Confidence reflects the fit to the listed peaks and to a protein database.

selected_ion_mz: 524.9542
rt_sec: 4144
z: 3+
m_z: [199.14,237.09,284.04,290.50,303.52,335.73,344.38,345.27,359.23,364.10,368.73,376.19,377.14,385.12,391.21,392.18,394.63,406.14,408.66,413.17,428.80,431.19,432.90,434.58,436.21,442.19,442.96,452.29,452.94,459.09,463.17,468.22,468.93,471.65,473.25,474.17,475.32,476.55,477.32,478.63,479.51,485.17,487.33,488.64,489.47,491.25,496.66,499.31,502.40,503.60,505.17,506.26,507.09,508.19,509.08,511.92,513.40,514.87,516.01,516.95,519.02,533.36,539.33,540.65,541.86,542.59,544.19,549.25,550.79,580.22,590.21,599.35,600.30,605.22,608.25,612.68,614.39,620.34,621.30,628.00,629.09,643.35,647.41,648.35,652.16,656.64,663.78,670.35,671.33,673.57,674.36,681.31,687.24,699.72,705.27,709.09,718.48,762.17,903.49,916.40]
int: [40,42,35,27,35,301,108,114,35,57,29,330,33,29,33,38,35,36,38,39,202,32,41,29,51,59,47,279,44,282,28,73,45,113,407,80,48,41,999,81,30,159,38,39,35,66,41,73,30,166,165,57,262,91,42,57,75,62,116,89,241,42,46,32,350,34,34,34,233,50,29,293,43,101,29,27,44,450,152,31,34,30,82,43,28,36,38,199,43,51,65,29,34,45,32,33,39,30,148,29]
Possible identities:
1) DK(tmt)FPGEFM(ox)K(tmt)	0.90
Monoisotopic mass: 1571.8423 Da
Error: -1.0 ppm
Share of listed intensity explained: 50%
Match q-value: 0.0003
From protein: FACT complex subunit SPT16 (SUPT16H, Q9Y5B9)
Protein positions: 140-148
Species: Homo sapiens
Neutral mass: 1571.841 Da
Stretches of unproven order: D1-K2, G5-E6, F7-M8
Identified fragments: 335.73 [y(3)++] | 376.19 [y(1)] | 377.14 [y(1) 13C] | 428.80 [y(5)++] | 452.29 [b(6)++] | 473.25 [b(2)] | 474.17 [b(2) 13C] | 477.32 [y(6)++] | 519.02 [parent-H2O+++] | 541.86 [y(7)-H2O++] | 550.79 [y(7)++] | 599.35 [b(8)++] | 620.34 [b(3)] | 621.30 [b(3) 13C] | 670.35 [y(3)] | 671.33 [y(3) 13C] | 903.49 [b(6)]

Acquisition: Species: Homo sapiens. The sample: strain: SH-SY5Y; material: cell lysate; extract: streptavidin enrichment of probe-labelled proteins. The sample was digested using trypsin. Instrument and fragmentation method: Orbitrap Fusion Lumos, CID. MS2 resolution: low (0.5 m/z tolerance).